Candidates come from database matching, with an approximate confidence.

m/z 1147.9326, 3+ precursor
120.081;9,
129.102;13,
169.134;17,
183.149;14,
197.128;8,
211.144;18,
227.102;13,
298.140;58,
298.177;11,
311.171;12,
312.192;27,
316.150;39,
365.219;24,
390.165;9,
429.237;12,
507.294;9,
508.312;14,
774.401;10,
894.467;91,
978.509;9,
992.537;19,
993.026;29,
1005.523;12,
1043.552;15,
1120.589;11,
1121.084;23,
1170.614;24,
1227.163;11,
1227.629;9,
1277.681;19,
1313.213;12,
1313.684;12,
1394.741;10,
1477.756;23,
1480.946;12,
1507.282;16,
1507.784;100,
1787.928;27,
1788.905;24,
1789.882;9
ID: DSLIPEYATLVYNGFWFAPEREAIQALVTK [tentative]
Observed mass: 3440.776 Da
Peak assignments:
ion	m/z
imm(F)	120.08
y1-H2O+	129.10
b3-H2O+	298.14
b3+	316.15
b4+	429.24
y19++	1120.59
y19++ isotope	1121.08
y26++	1507.28

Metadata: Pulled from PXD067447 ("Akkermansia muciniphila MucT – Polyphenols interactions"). The sample under study is from Akkermansia muciniphila ATCC BAA-835. Sample details: strain: MucT (ATCC BAA-835); material: cells; medium: basal medium; treatment: vehicle control; time: 21 h. Peptides were generated by digestion with trypsin. Run on Orbitrap Exploris 480, fragmented with HCD.